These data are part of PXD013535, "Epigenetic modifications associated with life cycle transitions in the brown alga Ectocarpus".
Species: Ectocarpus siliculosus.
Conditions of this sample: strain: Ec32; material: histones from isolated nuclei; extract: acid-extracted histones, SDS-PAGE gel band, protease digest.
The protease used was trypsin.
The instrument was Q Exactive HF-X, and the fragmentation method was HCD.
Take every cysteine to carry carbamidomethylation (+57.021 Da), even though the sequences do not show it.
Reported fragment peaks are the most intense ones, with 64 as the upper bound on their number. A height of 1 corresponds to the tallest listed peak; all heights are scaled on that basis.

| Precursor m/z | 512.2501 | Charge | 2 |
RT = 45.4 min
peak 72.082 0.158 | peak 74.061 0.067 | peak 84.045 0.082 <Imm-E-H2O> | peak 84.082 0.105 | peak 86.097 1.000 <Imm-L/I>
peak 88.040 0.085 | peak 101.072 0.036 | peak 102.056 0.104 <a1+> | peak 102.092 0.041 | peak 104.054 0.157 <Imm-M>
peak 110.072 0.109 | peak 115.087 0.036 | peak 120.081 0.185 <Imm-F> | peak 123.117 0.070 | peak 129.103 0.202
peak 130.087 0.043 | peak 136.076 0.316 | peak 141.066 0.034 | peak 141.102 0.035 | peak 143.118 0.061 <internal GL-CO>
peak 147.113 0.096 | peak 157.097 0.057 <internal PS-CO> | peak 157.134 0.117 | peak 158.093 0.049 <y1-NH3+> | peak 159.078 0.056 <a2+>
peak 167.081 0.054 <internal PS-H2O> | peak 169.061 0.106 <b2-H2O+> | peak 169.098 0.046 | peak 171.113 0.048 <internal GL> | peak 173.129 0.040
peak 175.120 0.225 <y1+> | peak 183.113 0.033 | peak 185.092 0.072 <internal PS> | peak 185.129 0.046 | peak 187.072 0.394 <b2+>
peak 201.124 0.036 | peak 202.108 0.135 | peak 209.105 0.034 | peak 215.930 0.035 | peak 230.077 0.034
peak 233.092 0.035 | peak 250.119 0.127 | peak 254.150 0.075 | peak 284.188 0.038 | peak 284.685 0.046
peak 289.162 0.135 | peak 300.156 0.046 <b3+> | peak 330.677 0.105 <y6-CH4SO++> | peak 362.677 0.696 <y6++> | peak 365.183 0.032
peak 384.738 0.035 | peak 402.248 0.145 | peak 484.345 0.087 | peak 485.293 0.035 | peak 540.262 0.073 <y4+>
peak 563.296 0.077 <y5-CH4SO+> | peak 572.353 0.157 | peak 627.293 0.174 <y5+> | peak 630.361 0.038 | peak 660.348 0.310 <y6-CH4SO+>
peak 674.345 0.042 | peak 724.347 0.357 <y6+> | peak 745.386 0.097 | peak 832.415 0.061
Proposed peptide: EGLPSAM[+15.9949]FR - 0.99
PTMs: oxidation on M7
Error: +0.1 ppm
From protein: Translation initiation factor IF-1, chloroplastic (Esi_0094_0058, D7G916)
Location: 72-80
Measured neutral mass: 1022.486 Da
Stretches of unproven order: E1-G2, A6-F8